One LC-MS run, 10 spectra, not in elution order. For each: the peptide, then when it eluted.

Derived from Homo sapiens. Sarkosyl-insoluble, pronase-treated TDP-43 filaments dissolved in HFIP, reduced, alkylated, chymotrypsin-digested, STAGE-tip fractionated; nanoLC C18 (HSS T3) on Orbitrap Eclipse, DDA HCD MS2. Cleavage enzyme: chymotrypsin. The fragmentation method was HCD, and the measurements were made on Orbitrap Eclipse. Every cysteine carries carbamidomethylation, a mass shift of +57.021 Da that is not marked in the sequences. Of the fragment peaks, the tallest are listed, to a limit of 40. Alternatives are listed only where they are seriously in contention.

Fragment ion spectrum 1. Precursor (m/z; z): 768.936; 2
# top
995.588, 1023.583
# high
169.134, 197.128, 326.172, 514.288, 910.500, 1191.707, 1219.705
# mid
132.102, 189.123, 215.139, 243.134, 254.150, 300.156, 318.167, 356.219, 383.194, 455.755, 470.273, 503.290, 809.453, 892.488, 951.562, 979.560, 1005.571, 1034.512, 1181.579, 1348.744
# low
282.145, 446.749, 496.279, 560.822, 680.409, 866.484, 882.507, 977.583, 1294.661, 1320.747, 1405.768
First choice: EALRPLETLPVEGL
Probability correct: 99%
Interpreted peaks: b(9) (1023.583) | a(9) (995.588) | y(5) (514.288) | PVE internal (326.172) | b(11) (1219.705) | b(8) (910.500) | a(11) (1191.707) | PV internal (197.128) | PV-CO internal (169.134) | LE internal (243.134) | y(3)-H2O (300.156) | b(9)-H2O (1005.571) | b(8)-H2O (892.488) | y(1) (132.102) | b(7) (809.453) | PVEG internal (383.194) | b(12) (1348.744) | y(3) (318.167) | y(2) (189.123) | b(4) (470.273) | TL internal (215.139) | b(9)-H2O^2 (503.290) | b(8)^2 (455.755) | b(13) (1405.768) | a(12) (1320.747) | y(5)-H2O (496.279) | b(10)^2 (560.822) | a(8) (882.507) | b(8)-H2O^2 (446.749) | b(6) (680.409)
Elution time: 101.3 minutes

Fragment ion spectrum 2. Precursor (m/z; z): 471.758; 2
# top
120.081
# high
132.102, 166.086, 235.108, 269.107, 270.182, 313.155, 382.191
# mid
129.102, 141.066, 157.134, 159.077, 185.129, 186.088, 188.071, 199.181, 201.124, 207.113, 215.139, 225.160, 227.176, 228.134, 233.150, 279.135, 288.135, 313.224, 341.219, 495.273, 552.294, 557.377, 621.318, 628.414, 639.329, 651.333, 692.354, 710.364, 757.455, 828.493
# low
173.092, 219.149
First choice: MHLIGSATL
Probability correct: 99%
Interpreted peaks: b(3) (382.191) | b(2) (269.107) | y(1) (132.102) | y(2) (233.150) | b(6)-H2O (621.318) | b(4) (495.273) | b(6) (639.329) | b(7) (710.364) | b(7)-H2O (692.354) | b(5) (552.294) | y(2)-H2O (215.139)
Elution time: 66.4 minutes

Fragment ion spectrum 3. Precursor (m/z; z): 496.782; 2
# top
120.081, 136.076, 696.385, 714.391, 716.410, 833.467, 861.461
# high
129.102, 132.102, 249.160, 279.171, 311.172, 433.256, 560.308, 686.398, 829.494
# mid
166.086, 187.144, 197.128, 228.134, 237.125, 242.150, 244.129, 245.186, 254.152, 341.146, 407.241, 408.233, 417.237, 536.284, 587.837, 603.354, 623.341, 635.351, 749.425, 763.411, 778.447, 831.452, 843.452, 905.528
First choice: YLRPPSFL
Probability correct: 99%
Interpreted peaks: b(6) (714.391) | F immonium (120.081) | y(6) (716.410) | a(7) (833.467) | Y immonium (136.076) | b(6)-H2O (696.385) | b(7) (861.461) | y(1) (132.102) | b(3) (433.256) | a(2) (249.160) | a(6) (686.398) | y(7) (829.494) | y(2) (279.171) | y(5) (560.308) | b(7)-H2O (843.452)
Elution time: 85.1 minutes

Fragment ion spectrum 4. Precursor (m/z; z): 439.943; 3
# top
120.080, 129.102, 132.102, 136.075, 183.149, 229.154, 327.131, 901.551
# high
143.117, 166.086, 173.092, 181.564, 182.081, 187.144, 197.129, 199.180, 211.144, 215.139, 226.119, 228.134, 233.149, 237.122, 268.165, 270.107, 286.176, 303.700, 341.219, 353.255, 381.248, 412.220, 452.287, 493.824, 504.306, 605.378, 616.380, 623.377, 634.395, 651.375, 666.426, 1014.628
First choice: KKITYPLGLATL
Probability correct: 99%
Interpreted peaks: y(1) (132.102) | b(8) (901.551) | Y immonium (136.075) | b(2)^2 (129.102) | PLG internal (268.165) | y(2) (233.149) | y(3)-H2O (286.176) | b(5) (634.395) | y(2)-H2O (215.139) | PLGL internal (381.248) | PLGLA internal (452.287) | b(9) (1014.628) | b(3)-NH3 (353.255) | b(5)-H2O (616.380)
Elution time: 97.5 minutes

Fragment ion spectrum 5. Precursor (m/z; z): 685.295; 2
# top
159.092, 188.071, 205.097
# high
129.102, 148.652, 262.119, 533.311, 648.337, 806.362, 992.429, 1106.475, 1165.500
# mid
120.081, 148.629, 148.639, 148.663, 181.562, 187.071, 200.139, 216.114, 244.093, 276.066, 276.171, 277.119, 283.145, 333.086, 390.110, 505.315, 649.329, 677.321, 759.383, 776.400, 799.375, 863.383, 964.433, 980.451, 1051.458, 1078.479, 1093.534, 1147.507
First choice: KFSGLDQCDGGW
Probability correct: 99%
Interpreted peaks: y(1) (205.097) | W immonium (159.092) | y(2) (262.119) | b(11) (1165.500) | b(6) (648.337) | b(5) (533.311) | b(9) (1051.458) | F immonium (120.081) | b(7) (776.400) | a(5) (505.315) | CDG internal (333.086) | b(2) (276.171) | CDGG internal (390.110)
Elution time: 62.0 minutes

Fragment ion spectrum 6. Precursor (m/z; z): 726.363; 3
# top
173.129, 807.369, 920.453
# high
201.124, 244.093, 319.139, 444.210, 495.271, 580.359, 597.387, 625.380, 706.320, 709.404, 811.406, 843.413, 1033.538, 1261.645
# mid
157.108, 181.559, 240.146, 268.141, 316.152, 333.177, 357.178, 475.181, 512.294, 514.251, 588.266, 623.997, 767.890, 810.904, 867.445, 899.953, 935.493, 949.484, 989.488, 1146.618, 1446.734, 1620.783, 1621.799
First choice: TVDQISSGQDLIITGSKDHY
Probability correct: 99%
Interpreted peaks: a(2) (173.129) | y(8) (920.453) | y(7) (807.369) | DQ internal (244.093) | b(2) (201.124) | y(6) (706.320) | y(9) (1033.538) | y(15)^2 13C (811.406) | y(11) (1261.645) | y(2) (319.139) | b(4) (444.210) | y(15)^2 (810.904) | DQI internal (357.178) | y(15) 13C (1621.799) | b(19)-H2O^2 (989.488) | y(10) (1146.618) | y(15) (1620.783) | y(13) (1446.734) | y(16)^2 (867.445) | b(3) (316.152)
Elution time: 66.2 minutes

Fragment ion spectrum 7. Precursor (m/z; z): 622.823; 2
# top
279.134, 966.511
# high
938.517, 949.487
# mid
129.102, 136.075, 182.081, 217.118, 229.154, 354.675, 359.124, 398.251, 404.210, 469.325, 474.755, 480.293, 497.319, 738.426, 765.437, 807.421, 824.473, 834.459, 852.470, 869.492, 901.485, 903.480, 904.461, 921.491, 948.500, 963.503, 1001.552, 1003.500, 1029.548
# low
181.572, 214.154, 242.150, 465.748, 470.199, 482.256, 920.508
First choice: QIRVPNGSNPY
Probability correct: 99%
Interpreted peaks: y(2) (279.134) | b(9) (966.511) | a(9) (938.517) | b(9)-NH3 (949.487) | b(8) (852.470) | y(9) (1003.500) | b(9)-H2O (948.500) | a(8) (824.473) | b(8)-H2O (834.459) | b(4) (497.319) | Y immonium (136.075) | b(3) (398.251) | b(4)-NH3 (480.293) | b(7) (765.437) | y(1) (182.081) | b(9)-H2O^2 (474.755) | a(4) (469.325) | b(2) (242.150) | a(2) (214.154) | PNGSN internal (470.199)
Elution time: 40.8 minutes

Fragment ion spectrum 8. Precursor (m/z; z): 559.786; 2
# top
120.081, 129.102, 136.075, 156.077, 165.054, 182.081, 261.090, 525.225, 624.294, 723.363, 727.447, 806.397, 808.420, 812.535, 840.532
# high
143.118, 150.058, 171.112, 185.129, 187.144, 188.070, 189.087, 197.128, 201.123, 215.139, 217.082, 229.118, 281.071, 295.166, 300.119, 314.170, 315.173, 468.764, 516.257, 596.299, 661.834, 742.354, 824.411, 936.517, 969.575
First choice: NCLHVVTLY
Probability correct: 99%
Interpreted peaks: b(5) (624.294) | y(1) (182.081) | b(7)-H2O (806.397) | Y immonium (136.075) | b(4) (525.225) | b(6) (723.363) | b(7) (824.411) | y(2) (295.166) | a(5) (596.299)
Elution time: 68.9 minutes

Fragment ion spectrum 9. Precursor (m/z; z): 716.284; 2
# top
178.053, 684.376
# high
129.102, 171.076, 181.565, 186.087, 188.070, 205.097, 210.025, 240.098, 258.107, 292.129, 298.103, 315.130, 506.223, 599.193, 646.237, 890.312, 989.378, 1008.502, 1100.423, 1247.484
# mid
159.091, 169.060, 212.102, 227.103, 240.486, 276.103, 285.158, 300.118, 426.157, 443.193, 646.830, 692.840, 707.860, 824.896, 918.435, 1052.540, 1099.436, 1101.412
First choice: ANEQVDEHGCSW
Probability correct: 99%
Interpreted peaks: b(2) (186.087) | y(8) (989.378) | y(7) (890.312) | b(3) (315.130) | y(1) (205.097) | y(2) (292.129) | b(3)-NH3 (298.103) | y(5) (646.237) | b(2)-NH3 (169.060) | W immonium (159.091) | b(4)-NH3 (426.157) | y(9)-H2O (1099.436) | b(4) (443.193)
Elution time: 31.1 minutes

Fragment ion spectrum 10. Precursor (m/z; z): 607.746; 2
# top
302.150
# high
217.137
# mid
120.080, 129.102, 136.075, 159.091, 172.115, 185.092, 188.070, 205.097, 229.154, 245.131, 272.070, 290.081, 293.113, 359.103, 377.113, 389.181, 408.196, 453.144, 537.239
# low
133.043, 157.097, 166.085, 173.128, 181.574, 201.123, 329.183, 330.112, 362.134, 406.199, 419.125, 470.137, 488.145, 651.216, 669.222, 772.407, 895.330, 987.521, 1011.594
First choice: MLYECESPW
Probability correct: 99%
Interpreted peaks: y(2) (302.150) | a(2) (217.137) | y(1) (205.097) | b(2) (245.131) | Y immonium (136.075) | CES internal (377.113) | EC internal (290.081) | YE internal (293.113) | b(3) (408.196) | y(3) (389.181) | EC-H2O internal (272.070) | CES-H2O internal (359.103) | W immonium (159.091) | b(4) (537.239) | YEC internal (453.144) | SP internal (185.092) | b(7)-H2O (895.330) | C(cam) immonium (133.043) | SP-CO internal (157.097) | ECE internal (419.125) | LYE internal (406.199)
Elution time: 81.9 minutes